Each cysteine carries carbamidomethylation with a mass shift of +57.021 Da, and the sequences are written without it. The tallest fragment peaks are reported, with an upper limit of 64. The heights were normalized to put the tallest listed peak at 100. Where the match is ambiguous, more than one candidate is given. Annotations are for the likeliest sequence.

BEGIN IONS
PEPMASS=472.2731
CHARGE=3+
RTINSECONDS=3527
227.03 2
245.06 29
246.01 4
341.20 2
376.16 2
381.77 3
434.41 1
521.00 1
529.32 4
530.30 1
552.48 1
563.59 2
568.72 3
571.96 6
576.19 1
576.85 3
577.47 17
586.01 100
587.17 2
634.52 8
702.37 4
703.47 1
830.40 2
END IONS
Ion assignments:
* 245.06 = y2
* 341.20 = b3
* 586.01 = b10++
* 634.52 = b11++
* 227.03 = y2-H2O
* 576.85 = b10-H2O++
ID: KIVQKFAQNIPE [probable, 90%]
Modified residues: none
Formula: C65H107N17O18
Share of listed intensity explained: 72%
Bond coverage: 3 of 11
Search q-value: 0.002
Observed mass: 1413.797 Da

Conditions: Taxonomy: Schizosaccharomyces pombe OY26. Sample conditions: strain: oy26; material: whole cell lysate; extract: in-gel digest with GluC. Peptides were produced with Glu-C as the protease. The peptide ions were fragmented by CID; the mass spectrometer was LTQ Orbitrap Elite. Fragment tolerance: 0.5 m/z.